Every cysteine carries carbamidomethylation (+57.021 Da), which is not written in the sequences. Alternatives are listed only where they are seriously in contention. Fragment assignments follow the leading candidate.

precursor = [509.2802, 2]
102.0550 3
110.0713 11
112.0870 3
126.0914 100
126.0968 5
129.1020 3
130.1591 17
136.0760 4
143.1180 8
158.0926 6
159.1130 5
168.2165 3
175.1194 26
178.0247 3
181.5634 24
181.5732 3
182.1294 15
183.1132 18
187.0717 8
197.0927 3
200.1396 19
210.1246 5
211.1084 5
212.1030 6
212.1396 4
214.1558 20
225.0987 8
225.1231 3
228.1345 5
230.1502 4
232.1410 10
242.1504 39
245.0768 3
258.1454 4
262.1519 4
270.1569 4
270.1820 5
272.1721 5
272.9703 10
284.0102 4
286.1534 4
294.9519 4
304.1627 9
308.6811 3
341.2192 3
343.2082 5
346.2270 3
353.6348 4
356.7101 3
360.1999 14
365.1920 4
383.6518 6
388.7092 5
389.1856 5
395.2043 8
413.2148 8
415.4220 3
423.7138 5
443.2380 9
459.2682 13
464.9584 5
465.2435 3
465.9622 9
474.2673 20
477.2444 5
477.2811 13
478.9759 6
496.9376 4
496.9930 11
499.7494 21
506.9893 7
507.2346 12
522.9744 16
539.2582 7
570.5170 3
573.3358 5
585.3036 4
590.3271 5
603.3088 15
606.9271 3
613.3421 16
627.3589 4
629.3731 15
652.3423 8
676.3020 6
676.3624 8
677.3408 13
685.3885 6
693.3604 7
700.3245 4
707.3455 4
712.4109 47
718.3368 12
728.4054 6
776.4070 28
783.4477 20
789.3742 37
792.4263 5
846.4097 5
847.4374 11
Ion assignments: 175.1194 is y1 +R; 232.1410 is y2 +G; 360.1999 is y3 +Q; 459.2682 is y4 +V; 629.3731 is y5 +K(ac); 776.4070 is y6 +M(ox); 388.7092 is y6^2+; 242.1504 is b2 +K(ac)A; 389.1856 is b3 +M(ox); 158.0926 is y1-NH3; 712.4109 is y6-CH4SO; 356.7101 is y6-CH4SO^2+; 783.4477 is y7-CH4SO; 225.1231 is b2-NH3; 413.2148 is b7-H2O^2+; 143.1180 is a1; 214.1558 is a2; 477.2811 is precursor-CH4SO^2+; 112.0870 is immonium R-NH3; 126.0914 is immonium K(ac)-NH3
Top hit: K(ac)AM(ox)K(ac)VQGR
Confidence: 0.90
Could also be: n/a
Chemical formula: C42H76N14O13S
Calculated mass: 1016.5437 Da
Cleavages seen: 6 of 7
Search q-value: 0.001
From protein: Valine amino-acid permease (BAP3, P41815)
Taxon: Saccharomyces cerevisiae
Neutral mass: 1016.546 Da
Stretches of unproven order: K1-A2

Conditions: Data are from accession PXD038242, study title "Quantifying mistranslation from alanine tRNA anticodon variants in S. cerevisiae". Material from Saccharomyces cerevisiae was analysed. Sample details: material: cells; medium: medium lacking leucine and uracil. Digestion enzyme: trypsin. How were the spectra acquired? On Orbitrap Eclipse, using HCD.